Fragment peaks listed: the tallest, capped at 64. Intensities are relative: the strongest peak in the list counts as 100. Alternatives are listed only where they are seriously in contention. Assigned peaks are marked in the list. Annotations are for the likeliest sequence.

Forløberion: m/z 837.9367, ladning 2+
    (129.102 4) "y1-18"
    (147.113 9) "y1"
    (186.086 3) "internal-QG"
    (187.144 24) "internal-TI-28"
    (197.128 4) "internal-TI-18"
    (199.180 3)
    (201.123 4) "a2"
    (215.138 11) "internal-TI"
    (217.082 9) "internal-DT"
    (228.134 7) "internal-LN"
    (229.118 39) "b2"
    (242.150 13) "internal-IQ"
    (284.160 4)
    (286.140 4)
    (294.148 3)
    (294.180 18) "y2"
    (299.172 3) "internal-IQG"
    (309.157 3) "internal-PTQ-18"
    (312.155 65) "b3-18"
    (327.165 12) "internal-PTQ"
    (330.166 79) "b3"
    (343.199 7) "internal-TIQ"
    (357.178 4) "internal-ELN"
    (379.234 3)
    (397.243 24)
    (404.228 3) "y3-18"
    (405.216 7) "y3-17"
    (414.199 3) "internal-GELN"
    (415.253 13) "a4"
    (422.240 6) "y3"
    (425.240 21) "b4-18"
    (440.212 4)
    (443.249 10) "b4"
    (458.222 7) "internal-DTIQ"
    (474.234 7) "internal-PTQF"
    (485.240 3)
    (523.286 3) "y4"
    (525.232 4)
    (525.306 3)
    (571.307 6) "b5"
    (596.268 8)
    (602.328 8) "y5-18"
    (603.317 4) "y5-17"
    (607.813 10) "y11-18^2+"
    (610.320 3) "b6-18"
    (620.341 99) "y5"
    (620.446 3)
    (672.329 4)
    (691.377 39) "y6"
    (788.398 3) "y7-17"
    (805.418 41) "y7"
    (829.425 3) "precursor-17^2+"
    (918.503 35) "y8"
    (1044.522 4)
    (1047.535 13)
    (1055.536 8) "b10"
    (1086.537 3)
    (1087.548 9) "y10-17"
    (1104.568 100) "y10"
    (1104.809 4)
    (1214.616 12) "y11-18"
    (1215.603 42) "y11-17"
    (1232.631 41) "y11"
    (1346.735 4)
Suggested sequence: LDTIQGELNAPTQFK (99%)
PTMs: none
Molecular formula: C74H119N19O25
Monoisotopic mass: 1673.8625 Da
Error: -2.2 ppm
Intensity explained: 90%
Cleavages seen: 12 of 14
From protein: Nucleoporin p54 (NUP54, Q7Z3B4)
Taxon: Homo sapiens
Observed mass: 1673.859 Da

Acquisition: Source species: Homo sapiens. The spectra were recorded with HCD fragmentation.